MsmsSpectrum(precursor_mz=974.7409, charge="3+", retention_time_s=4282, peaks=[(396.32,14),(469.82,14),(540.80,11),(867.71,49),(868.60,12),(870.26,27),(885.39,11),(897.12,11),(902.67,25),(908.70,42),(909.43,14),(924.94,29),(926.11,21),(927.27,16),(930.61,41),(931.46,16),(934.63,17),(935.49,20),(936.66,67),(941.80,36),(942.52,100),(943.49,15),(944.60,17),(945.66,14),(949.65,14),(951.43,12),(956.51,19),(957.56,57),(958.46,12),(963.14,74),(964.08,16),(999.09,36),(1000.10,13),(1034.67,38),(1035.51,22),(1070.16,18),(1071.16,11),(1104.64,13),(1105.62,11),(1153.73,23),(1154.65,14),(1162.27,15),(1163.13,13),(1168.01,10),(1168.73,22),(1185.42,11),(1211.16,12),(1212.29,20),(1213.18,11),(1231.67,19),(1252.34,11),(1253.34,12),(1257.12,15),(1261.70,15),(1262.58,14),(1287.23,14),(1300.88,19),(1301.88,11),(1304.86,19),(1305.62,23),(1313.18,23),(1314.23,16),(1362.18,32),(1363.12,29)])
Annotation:
- y6++, 396.32
- y7++ +F, 469.82
- y9++ +AA, 540.80
- y16++, 934.63
- y17++ +E, 999.09
- y18++ +A, 1034.67
- y19++ +A, 1070.16
- y20++ +S[Phospho], 1153.73
- y21++ +D, 1211.16
- y22++ +T, 1261.70
- y24++ +NS, 1362.18
- b18++, 957.56
- y20-H3PO4++, 1104.64
- y21-H3PO4++, 1162.27
- y24+++ or b18-H3PO4++, 908.70
- precursor-H3PO4+++, 942.52
Top hit: AQNSTDS[Phospho]AAEEEEEAEAAAFPEAYRR (confidence 98%)
Mods: phosphorylation on S7
Formula: C117H177N34O52P
Monoisotopic mass: 2921.1989 Da
Precursor mass error: +0.7 ppm
Cleavages seen: 12 of 25
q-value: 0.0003
Taxon: Mus musculus
Observed mass: 2921.201 Da
Stretches of unproven order: A1-Q2, N3-S4, E11-A17, P21-R26

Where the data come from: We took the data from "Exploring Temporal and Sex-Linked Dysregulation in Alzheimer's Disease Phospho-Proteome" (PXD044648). Taxon: Mus musculus. Digest: trypsin. Setup: LTQ Orbitrap Elite, CID. Fragment tolerance: 0.5 m/z.